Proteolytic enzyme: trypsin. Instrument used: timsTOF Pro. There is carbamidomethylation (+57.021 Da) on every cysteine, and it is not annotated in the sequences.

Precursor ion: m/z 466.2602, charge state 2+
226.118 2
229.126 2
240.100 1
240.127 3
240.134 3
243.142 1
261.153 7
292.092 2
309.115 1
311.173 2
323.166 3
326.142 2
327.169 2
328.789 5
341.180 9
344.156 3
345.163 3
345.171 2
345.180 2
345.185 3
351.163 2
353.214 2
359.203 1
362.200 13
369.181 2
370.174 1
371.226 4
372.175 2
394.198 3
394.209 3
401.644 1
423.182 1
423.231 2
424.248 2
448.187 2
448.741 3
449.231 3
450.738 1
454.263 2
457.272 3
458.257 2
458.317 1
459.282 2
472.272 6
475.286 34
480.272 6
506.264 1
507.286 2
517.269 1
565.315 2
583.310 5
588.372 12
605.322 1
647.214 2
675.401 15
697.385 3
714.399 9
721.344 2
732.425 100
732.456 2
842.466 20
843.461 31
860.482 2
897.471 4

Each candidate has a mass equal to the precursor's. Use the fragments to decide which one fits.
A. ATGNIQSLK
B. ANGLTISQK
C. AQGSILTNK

Answer: C
Match counts for b and y ions: 4 for A, 3 for B and 8 for C.

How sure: 99%
What each peak is:
229.126  a3
240.100  b3-NH3
243.142  y2-H2O
261.153  y2
326.142  b4-H2O
344.156  b4
345.180  y3-NH3
362.200  y3
371.226  int GSIL
457.272  y4-H2O
458.257  y4-NH3
475.286  y4
588.372  y5
675.401  y6
732.425  y7
842.466  y8-H2O
843.461  y8-NH3
860.482  y8